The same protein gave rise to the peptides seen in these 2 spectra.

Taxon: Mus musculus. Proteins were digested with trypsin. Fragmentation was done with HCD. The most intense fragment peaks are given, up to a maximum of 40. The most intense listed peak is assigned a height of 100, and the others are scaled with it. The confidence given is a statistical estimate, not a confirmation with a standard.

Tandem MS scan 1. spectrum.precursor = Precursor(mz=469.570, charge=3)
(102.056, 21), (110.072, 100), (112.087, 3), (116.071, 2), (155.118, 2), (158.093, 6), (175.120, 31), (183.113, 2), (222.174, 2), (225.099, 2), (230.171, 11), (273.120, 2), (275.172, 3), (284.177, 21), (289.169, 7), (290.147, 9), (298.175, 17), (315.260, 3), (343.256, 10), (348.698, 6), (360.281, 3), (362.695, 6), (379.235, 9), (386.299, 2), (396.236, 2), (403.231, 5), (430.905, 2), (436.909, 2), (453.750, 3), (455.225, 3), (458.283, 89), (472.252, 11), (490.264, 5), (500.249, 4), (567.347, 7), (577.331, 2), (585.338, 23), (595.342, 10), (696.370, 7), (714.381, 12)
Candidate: (+229.16)-LDHELS(+79.97)LDR (0.99)
Annotated peaks:
  102.056 imm. E
  110.072 imm. H
  112.087 imm. R-NH3
  158.093 y1-NH3
  175.120 y1
  230.171 whole tag
  273.120 y2-NH3
  289.169 b3-H2O++
  290.147 y2
  298.175 b3++
  315.260 a1
  343.256 b1
  362.695 b4++
  403.231 y3
  436.909 precursor-H3PO4+++
  453.750 b6-H3PO4++
  458.283 b2
  472.252 y4-H3PO4
  567.347 a3
  577.331 b3-H2O
  585.338 y5-H3PO4
  595.342 b3
  714.381 y6-H3PO4

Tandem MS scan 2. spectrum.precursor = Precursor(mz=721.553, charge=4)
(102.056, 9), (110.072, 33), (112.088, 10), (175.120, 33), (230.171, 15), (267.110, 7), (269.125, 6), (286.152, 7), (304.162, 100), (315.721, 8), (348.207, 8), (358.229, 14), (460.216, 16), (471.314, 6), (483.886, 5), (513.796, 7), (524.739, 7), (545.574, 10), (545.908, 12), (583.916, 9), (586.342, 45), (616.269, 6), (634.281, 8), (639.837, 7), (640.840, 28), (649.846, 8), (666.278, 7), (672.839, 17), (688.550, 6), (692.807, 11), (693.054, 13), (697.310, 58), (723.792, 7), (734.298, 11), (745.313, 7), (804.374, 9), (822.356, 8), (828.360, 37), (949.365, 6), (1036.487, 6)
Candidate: (+229.16)-QLDHES(+79.97)DDADREDEERSQDER (0.98)
Annotated peaks:
  102.056 imm. E
  110.072 imm. H
  112.088 imm. R-NH3
  175.120 y1
  230.171 whole tag
  267.110 int HE
  286.152 y2-H2O
  304.162 y2
  358.229 b1
  460.216 y7++
  471.314 b2
  524.739 y8++
  545.574 y13+++
  545.908 y13+++ isotope
  583.916 y14+++
  586.342 b3
  616.269 y5-H2O
  634.281 y5
  1036.487 b7-H3PO4

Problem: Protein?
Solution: DmX-like protein 2 (Dmxl2, Q8BPN8).